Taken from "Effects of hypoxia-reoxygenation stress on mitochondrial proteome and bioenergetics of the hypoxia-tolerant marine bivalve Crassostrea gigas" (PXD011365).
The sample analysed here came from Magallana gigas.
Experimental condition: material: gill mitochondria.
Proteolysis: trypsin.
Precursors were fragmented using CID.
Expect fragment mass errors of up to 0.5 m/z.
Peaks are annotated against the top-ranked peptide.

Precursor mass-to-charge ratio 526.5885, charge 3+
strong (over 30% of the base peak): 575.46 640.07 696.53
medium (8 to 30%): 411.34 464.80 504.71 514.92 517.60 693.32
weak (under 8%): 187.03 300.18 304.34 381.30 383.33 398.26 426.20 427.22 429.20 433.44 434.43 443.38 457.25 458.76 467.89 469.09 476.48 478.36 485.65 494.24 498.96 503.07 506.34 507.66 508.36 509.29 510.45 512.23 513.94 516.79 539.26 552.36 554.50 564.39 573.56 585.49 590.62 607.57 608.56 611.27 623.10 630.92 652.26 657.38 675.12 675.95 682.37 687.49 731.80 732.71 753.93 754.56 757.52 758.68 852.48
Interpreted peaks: y2 +ER 304.34; y5 +EME 693.32; y7 2+ +LK 467.89; y9 2+ +SQ 575.46; y10 2+ +E 640.07; y11 2+ +L 696.53; y11 3+ 464.80; y12 2+ +D 753.93; b2 +AD 187.03; b3 +L 300.18; b4 +E 429.20; b7 +SQL 757.52; b8 2+ +K 443.38; y6 2+ or b4-H2O 411.34; b7 isotope 758.68
Peptide matches:
* ADLESQLKEMEER	99%
Calculated mass: 1576.7403 Da
Mass error: +2.1 ppm
Observed mass: 1576.744 Da